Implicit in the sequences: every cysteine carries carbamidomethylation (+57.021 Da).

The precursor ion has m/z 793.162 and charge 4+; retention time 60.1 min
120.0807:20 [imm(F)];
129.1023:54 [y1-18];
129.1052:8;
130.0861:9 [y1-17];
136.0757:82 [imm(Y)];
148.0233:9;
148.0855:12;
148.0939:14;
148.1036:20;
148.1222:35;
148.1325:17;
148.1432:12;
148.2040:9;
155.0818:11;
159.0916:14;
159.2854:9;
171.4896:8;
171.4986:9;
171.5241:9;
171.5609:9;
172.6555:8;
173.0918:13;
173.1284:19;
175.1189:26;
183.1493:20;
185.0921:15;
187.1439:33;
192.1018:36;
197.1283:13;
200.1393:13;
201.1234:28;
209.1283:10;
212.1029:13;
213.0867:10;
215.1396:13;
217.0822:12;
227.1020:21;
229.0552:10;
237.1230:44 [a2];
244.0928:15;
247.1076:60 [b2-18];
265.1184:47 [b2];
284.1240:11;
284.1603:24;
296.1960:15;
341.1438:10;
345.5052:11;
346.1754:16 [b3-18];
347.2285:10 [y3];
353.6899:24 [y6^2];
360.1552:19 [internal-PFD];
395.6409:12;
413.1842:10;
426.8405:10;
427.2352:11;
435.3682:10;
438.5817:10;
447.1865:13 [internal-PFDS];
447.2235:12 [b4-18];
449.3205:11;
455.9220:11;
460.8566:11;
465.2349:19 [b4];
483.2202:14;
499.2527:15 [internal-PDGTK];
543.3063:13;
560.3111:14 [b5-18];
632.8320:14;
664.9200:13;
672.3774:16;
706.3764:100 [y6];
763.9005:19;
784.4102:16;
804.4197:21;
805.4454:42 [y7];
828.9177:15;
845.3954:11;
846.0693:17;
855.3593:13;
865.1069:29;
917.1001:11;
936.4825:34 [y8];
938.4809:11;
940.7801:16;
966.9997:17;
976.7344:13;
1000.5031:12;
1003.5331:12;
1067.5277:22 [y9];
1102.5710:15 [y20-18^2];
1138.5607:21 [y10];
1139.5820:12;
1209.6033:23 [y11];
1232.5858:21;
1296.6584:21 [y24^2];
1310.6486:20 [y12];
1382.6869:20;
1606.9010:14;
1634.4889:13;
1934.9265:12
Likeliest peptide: YTVTLPDGTKVEELNKATAAMMVPFDSIK
Match confidence: fairly high
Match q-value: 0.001; Taxon: Escherichia coli; Neutral mass: 3168.619 Da

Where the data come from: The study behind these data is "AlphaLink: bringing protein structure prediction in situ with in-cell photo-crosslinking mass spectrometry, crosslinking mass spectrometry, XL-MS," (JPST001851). Biological source: Escherichia coli. Protease for the digest: trypsin. Acquisition instrument: Orbitrap Fusion Lumos.